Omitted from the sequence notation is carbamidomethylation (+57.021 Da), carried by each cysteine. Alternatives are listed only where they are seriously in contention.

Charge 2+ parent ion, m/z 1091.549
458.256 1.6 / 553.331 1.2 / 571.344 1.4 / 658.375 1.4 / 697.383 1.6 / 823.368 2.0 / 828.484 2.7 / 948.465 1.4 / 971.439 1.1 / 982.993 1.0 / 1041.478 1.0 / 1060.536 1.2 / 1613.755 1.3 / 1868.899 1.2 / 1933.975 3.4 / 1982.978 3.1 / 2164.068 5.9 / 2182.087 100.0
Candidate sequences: {"TVLSFSSATDLLCQHSLFR": "possible, 60%", "something else": "possible, 40%"}
Annotation:
1060.536: y8
1868.899: y16
982.993: y17-17^2
2182.087: p

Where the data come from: Species of origin: Mus musculus. Sample conditions: treatment: proximity-dependent biotinylation of Lima1 interactors; extract: anti-biotin antibody enrichment of biotinylated peptides. Protease for the digest: trypsin. What were the spectra measured on? timsTOF Pro. Fragment peaks have been charge-reduced to 1+ wherever their charge could be determined.